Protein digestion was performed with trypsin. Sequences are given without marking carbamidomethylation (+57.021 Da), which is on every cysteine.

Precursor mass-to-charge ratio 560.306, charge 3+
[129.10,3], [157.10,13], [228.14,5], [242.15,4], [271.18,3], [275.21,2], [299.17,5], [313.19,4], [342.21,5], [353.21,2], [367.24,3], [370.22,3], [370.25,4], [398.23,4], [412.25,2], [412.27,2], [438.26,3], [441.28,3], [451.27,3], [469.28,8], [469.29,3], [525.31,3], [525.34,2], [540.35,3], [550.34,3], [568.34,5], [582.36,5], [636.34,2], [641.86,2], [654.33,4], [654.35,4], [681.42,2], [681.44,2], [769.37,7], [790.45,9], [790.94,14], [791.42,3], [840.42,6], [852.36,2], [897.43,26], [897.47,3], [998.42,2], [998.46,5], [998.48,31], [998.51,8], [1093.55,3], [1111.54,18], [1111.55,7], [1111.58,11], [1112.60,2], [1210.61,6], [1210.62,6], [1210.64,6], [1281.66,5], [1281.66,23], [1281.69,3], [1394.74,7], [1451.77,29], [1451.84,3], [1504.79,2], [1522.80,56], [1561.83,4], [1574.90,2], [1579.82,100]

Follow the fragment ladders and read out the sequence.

The precursor sits at m/z 560.306 with charge 3+, so the neutral mass is 1677.896 Da.

With water plus a proton (19.018) as the starting point, the y ladder from the C-terminus reads:
y2 275.21: +256.19 = tentatively K + K
y3 438.26: +163.05 = Y
y4 525.31: +87.05 = S
y5 654.35: +129.04 = E
y6 769.37: +115.02 = D
y7 840.42: +71.05 = A
y8 897.43: +57.01 = G
y9 998.48: +101.05 = T
y10 1111.55: +113.07 = L/I
y12 1281.66: +170.11 = a gap, perhaps A + V, or G + L/I
y13 1394.74: +113.08 = L/I
y14 1451.77: +57.03 = G
y15 1522.80: +71.03 = A
y16 1579.82: +57.02 = G
From the final y ion to the full peptide (MH+): 99.08 = V

b series read N-terminus first; origin at a proton (1.007):
b(n) 157.10: +156.09 = a gap, perhaps R, or G + V
b(n) 228.14: +71.04 = A
b(n) 398.23: +170.09 = a gap, perhaps A + V, or G + L/I
b(n) 469.28: +71.05 = A
b(n) 568.34: +99.06 = V
b(n) 681.44: +113.10 = L/I

Together the steps give VGAGLAVLTGADESY{256.19}, with each open stretch written as its mass. L = Leu or Ile.

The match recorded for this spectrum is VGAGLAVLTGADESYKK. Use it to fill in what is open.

Gap 256.19 -> KK (256.190)
The whole peptide comes to 1677.894 Da, against 1677.896 measured.

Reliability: 99%
Annotated peaks:
275.21,y2
438.26,y3
525.31,y4
654.35,y5
769.37,y6
840.42,y7
897.43,y8
998.48,y9
1111.55,y10
1210.64,y11
1281.66,y12
1394.74,y13
1451.77,y14
1522.80,y15
1579.82,y16
157.10,b2
228.14,b3
398.23,b5
469.28,b6
568.34,b7
681.44,b8
636.34,y5-H2O
1093.55,y10-H2O
1504.79,y15-H2O
1561.83,y16-H2O
451.27,b6-H2O
550.34,b7-H2O
129.10,a2
441.28,a6
540.35,a7
313.19,int AGLA